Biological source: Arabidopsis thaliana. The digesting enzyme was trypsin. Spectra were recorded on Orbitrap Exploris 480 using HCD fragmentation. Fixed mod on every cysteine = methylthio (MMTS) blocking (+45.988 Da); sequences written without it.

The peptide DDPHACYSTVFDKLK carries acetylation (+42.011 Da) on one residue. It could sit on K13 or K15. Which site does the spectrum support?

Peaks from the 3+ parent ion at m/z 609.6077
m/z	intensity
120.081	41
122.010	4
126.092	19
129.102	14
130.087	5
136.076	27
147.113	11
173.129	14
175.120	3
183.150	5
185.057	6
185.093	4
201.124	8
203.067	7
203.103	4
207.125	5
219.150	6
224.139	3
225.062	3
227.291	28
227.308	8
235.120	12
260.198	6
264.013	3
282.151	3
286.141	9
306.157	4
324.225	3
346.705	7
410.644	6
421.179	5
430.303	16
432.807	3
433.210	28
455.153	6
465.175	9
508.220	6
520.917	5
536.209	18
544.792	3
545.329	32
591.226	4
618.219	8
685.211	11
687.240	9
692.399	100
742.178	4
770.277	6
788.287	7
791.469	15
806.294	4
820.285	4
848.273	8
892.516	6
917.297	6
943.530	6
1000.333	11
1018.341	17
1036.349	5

K13 accounts for y(1) at 147.113 and y(2) at 260.198, which K15 cannot do. K13 carries the modification: DDPHACYSTVFDK(ac)LK.

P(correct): 0.90
Fragment matches: 120.081 (F immonium); 126.092 (K(ac)-NH3 immonium); 129.102 (y(1)-H2O); 130.087 (y(1)-NH3); 136.076 (Y immonium); 147.113 (y(1)); 173.129 (internal-TV-CO); 201.124 (internal-TV); 203.067 (a(2)); 207.125 (internal-PH-CO); 235.120 (internal-PH); 260.198 (y(2)); 286.141 (internal-DK(ac)); 306.157 (internal-PHA); 346.705 (y(5) 2+); 430.303 (y(3)); 433.210 (internal-FDK(ac)); 455.153 (internal-PHAC); 465.175 (b(4)); 508.220 (a(5)); 536.209 (b(5)); 545.329 (y(4)); 618.219 (internal-PHACY); 685.211 (b(6)); 692.399 (y(5)); 791.469 (y(6)); 848.273 (b(7)); 892.516 (y(7)); 917.297 (b(8)-H2O); 1018.341 (b(9)-H2O); 1036.349 (b(9))